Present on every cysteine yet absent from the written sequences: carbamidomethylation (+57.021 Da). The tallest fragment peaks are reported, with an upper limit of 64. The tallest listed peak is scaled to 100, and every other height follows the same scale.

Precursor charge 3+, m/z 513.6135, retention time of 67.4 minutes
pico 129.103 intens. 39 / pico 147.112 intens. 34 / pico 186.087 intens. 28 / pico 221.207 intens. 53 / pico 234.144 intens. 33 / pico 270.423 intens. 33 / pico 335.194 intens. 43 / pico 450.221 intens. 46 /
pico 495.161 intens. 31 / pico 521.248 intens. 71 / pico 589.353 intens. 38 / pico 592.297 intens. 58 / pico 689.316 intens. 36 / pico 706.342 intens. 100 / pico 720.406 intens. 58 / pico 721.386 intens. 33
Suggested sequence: KVLFTMINAADTSK, confident
Modifications: none; Calculated mass: 1537.8174 Da; Intensity explained: 74%; Bond coverage: 8 of 13; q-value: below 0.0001; Protein: Iron-compound ABC transporter, iron compound-binding protein (SPD_0915, A0A0H2ZRN8); Residues: 208-221; Neutral mass: 1537.819 Da; Order not shown by the fragments: K1-M6
Labelled peaks: y(7) at 706.342 | y(5) at 521.248 | y(6) at 592.297 | b(6) at 720.406 | y(4) at 450.221 | y(3) at 335.194 | y(1)-H2O at 129.103 | y(7)-NH3 at 689.316 | y(1) at 147.112 | y(2) at 234.144 | internal NA at 186.087

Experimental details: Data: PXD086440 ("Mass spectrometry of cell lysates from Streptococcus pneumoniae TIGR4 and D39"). The study covers Streptococcus pneumoniae TIGR4 and Streptococcus pneumoniae D39. Recorded for this sample: strain: TIGR4; genotype: wild type; material: cell lysate; extract: size-exclusion fractions 4-5, >10 kDa, SDS-PAGE band. The peptides come from proteins digested with trypsin. Instrument for these spectra: Q Exactive HF.